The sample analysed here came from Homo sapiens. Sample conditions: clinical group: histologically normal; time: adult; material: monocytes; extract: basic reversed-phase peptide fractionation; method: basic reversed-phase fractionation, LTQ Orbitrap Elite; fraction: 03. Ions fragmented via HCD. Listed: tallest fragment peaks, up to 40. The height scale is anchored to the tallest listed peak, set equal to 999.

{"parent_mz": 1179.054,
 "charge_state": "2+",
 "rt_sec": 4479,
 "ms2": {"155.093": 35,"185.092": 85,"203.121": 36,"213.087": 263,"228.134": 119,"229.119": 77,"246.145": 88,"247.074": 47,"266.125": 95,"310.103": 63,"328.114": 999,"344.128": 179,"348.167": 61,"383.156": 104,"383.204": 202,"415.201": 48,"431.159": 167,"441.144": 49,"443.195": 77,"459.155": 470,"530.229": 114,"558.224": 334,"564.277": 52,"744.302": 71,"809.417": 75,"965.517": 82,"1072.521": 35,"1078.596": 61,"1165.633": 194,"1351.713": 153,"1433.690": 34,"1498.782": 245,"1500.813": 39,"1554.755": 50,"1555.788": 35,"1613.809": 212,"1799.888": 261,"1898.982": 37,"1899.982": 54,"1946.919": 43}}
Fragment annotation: y2 +QV (246.15) | y3 +H (383.20) | y7 (809.42) | y8 +R (965.52) | y9 +L (1078.60) | y10 +S (1165.63) | y11 +W (1351.71) | y12 +F (1498.78) | y13 +D (1613.81) | y14 +W (1799.89) | b2 +DP (213.09) | b3 +D (328.11) | b4 +M (459.16) | b5 +V (558.22) | b6 +W (744.30) | y2-H2O (228.13) | y2-NH3 (229.12) | b3-H2O (310.10) | b4-H2O (441.14) | a2 (185.09) | a4 (431.16) | a5 (530.23) | internal-DM (247.07) | internal-HQ (266.13) | internal-PDM (344.13) | internal-PDMV (443.20) | internal-PESLH (564.28)
Leading candidate: DPDMVWDFWSLRPESLHQV - 0.99
Modifications: none | Elemental formula: C108H153N27O31S | Source protein: Catalase (CAT, P04040) | Position in protein: 178-196 | Species: Homo sapiens | Order not fixed by the main ion series: D1-P2, P13-L16, Q18-V19